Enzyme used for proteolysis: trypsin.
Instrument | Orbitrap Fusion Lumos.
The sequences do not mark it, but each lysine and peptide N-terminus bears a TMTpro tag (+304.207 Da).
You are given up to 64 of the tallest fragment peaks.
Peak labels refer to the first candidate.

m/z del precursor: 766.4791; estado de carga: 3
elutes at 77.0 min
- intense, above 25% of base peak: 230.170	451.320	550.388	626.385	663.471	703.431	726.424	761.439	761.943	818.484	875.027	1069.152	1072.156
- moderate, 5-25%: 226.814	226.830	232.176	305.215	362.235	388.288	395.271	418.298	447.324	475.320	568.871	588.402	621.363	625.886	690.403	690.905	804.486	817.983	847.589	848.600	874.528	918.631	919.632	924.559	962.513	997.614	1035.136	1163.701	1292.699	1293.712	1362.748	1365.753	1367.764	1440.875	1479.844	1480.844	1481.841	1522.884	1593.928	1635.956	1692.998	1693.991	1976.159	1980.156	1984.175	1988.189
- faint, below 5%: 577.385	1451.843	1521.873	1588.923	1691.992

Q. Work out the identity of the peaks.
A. 305.22 [cleaved tag]; 362.24 [b1]; 447.32 [a2]; 451.32 [y1]; 475.32 [b2]; 550.39 [y2]; 588.40 [b3]; 625.89 [b6^2+]; 626.39 [b6^2+ isotope]; 663.47 [y3]; 690.40 [b7^2+]; 690.91 [b7^2+ isotope]; 703.43 [b4]; 761.44 [b9^2+]; 761.94 [b9^2+ isotope]; 817.98 [b10^2+]; 847.59 [y5]; 848.60 [y5 isotope]; 874.53 [b11^2+]; 918.63 [y6]; 919.63 [y6 isotope]; 1521.87 [b9]; 1522.88 [b9 isotope]; 1693.00 [y10-NH3]; 1693.99 [y10-NH3 isotope]

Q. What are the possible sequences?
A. GLIDKDEAAILVK (prob. 99%)